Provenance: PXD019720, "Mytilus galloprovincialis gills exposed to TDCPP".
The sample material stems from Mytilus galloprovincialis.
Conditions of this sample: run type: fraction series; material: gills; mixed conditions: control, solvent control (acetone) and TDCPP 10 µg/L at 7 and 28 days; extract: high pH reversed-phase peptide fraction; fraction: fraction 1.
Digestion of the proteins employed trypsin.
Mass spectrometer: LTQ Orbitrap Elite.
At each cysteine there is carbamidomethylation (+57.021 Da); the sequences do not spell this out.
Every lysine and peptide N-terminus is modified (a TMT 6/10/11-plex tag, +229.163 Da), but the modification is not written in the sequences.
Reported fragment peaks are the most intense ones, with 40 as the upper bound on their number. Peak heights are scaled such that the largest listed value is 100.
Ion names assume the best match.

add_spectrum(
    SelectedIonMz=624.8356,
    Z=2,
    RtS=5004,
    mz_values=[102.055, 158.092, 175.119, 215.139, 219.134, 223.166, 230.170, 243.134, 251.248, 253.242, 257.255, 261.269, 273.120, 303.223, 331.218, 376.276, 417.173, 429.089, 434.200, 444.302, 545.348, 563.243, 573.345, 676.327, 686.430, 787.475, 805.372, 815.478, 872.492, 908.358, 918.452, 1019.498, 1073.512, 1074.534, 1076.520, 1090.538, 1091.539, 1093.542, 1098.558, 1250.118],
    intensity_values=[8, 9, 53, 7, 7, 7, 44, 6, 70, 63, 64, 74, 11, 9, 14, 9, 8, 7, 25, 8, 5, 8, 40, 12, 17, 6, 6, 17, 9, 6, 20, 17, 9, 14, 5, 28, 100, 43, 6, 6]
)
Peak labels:
175.119	y1 +R
434.200	y4 +GSD
563.243	y5 +E
676.327	y6 +L
805.372	y7 +E
918.452	y8 +L
331.218	b1 +T
444.302	b2 +L
573.345	b3 +E
686.430	b4 +L
815.478	b5 +E
872.492	b6 +G
158.092	y1-NH3
273.120	y2-NH3
417.173	y4-NH3
303.223	a1
545.348	a3
787.475	a5
102.055	imm E
230.170	cleaved tag
Interpretation: TLELEGSDR 0.99
Modified residues: only the fixed ones; Error: +0.5 ppm; Intensity explained: 37%; Backbone bonds with an ion: 7 of 8; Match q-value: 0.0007; Taxon: Mytilus galloprovincialis; Precursor neutral mass: 1247.657 Da